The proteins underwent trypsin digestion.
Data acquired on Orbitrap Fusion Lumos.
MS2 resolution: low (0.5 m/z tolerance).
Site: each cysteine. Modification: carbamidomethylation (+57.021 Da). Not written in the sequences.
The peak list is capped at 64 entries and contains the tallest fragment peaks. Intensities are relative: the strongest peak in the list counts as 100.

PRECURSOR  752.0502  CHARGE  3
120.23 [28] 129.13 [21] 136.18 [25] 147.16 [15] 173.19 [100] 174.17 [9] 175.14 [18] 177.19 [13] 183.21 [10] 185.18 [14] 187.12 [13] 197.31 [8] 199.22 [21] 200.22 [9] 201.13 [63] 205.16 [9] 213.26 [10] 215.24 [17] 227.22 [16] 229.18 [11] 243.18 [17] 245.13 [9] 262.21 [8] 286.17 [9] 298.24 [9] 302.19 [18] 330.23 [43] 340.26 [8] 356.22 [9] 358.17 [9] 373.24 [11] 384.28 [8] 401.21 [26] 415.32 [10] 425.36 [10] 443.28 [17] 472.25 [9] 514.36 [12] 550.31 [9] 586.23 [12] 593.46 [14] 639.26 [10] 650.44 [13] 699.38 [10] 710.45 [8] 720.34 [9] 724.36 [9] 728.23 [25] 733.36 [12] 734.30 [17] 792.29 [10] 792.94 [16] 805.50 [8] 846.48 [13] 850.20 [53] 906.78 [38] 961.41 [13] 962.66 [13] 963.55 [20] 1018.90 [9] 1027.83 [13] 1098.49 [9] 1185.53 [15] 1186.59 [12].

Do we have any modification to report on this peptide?
No reportable modification.

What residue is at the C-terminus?
Arginine, R.

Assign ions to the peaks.
175.14: y1+; 401.21: y3+; 472.25: y4+; 586.23: y5+; 733.36: y6+; 846.48: y7+; 961.41: y8+; 1098.49: y9+; 1185.53: y10+; 593.46: y10++; 699.38: y12++; 728.23: y13++; 850.20: y15++; 906.78: y16++; 1027.83: y18++; 201.13: b2+; 330.23: b3+; 443.28: b4+; 286.17: y2-H2O+; 173.19: a2+; 302.19: a3+; 415.32: a4+; 120.23: immonium F; 1186.59: y10+ M+1

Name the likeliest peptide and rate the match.
SLELIDEGVISHDLFNAPER
Reliability: 99%

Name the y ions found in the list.
y1, y3, y4, y5, y6, y7, y8, y9, y10, y12, y13, y15, y16 and y18.

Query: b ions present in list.
b2, b3 and b4.

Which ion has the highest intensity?
The ion a2+ accounts for m/z 173.19: the first 2 residues (SL), charge 1+, minus CO.

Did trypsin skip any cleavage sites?
None were missed.